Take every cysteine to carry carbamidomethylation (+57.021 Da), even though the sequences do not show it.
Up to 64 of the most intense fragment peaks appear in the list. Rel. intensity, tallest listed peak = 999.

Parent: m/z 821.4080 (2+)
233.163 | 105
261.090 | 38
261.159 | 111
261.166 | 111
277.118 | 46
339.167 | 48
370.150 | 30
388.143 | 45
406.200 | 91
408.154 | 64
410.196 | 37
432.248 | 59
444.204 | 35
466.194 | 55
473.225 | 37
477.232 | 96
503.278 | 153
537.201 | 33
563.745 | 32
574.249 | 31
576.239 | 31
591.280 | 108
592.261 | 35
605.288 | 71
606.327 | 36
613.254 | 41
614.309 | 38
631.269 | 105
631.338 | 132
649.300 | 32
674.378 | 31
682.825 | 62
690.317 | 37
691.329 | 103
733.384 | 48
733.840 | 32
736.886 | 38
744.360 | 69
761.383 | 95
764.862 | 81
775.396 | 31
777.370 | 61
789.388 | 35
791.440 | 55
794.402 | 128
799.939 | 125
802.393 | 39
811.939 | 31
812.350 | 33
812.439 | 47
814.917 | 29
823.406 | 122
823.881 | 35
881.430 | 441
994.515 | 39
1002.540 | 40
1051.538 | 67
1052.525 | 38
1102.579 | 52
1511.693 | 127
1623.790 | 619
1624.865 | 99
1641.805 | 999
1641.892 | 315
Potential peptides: {"IFTDNGISYQAEGVK": "99%"}
Modified residues: none
Chemical formula: C73H112N18O25
Backbone bonds with an ion: 10 of 14
Protein match: SGNH hydrolase-type esterase domain-containing protein (Amuc_2045, B2UP84)
Location: 74-88
Organism: Akkermansia muciniphila
Precursor neutral mass: 1640.801 Da
Order not fixed by the main ion series: T3-D4, E12-K15
Labelled peaks: a2 = 233.16; b2 = 261.16; int. TDNG = 388.14; y4 = 432.25; b4 = 477.23; y5 = 503.28; b5-NH3 = 574.25; b5 = 591.28; y6-NH3 = 614.31; b6-NH3 = 631.27; y6 = 631.34; y13-NH3++ = 682.83; y13++ = 691.33; a7 = 733.38; b7-NH3 = 744.36; b7 = 761.38; y14++ = 764.86; y7-NH3 = 777.37; y7 = 794.40; y8 = 881.43; y9 = 994.52; y10 = 1051.54; y14-NH3 = 1511.69; precursor = 1641.81

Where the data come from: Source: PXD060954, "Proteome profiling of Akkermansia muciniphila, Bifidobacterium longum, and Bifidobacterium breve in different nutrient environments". Origin (species): Akkermansia muciniphila ATCC BAA-835. Conditions of this sample: strain: ATCC BAA-835; treatment: monoculture; medium: BHI base medium; material: cell pellet; time: 24 h. Digestion: trypsin. The instrument was timsTOF Pro.